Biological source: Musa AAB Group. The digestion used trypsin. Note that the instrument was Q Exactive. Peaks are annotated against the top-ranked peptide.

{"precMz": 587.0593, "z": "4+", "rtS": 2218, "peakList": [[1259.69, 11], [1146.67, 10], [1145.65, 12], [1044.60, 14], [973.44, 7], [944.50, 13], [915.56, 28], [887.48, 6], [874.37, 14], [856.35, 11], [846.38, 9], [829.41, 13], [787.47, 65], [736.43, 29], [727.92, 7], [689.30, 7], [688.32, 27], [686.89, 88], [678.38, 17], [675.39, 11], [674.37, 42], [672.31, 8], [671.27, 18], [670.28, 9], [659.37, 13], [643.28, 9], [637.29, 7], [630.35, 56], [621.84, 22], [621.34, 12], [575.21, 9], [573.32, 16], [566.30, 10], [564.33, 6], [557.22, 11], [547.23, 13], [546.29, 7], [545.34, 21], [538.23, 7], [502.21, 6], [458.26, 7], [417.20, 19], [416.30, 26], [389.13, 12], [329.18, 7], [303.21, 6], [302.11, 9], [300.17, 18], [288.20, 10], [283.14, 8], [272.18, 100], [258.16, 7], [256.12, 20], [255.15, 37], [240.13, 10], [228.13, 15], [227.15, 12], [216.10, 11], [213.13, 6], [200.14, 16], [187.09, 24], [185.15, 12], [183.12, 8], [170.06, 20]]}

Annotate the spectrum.
200.14	y3-17(2+)
216.10	int NT
228.13	int LN
272.18	a2
300.17	b2
302.11	int DW
303.21	y2
329.18	y5-17(2+)
389.13	int GTDD
416.30	y3
545.34	y4
564.33	y9-18(2+)
573.32	y9(2+)
621.34	y10-18(2+)
621.84	y10-17(2+)
630.35	y10(2+)
670.28	b6-18
678.38	y11-17(2+)
686.89	y11(2+)
727.92	y12-17(2+)
736.43	y12(2+)
787.47	y6
846.38	a7
874.37	b7
915.56	y7
944.50	y15(2+)
973.44	b8
1044.60	y8
1145.65	y9
1259.69	y10

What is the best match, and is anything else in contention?
WIGTDDWVLNTEKLEELRK
Certainty: 99%

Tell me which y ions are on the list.
y2, y3, y4, y6, y7, y8, y9, y10, y11, y12 and y15.

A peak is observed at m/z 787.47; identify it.
The peak at m/z 787.47 belongs to y6, i.e. the last 6 residues (LEELRK), charge 1+.

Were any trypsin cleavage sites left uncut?
2, C-terminal to K13 and R18.

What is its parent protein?
Alpha-1,4 glucan phosphorylase (GSMUA_145150.1, A0A804IYT3, Musa acuminata), residues 665 to 683; number of other genes with the same peptide: 1.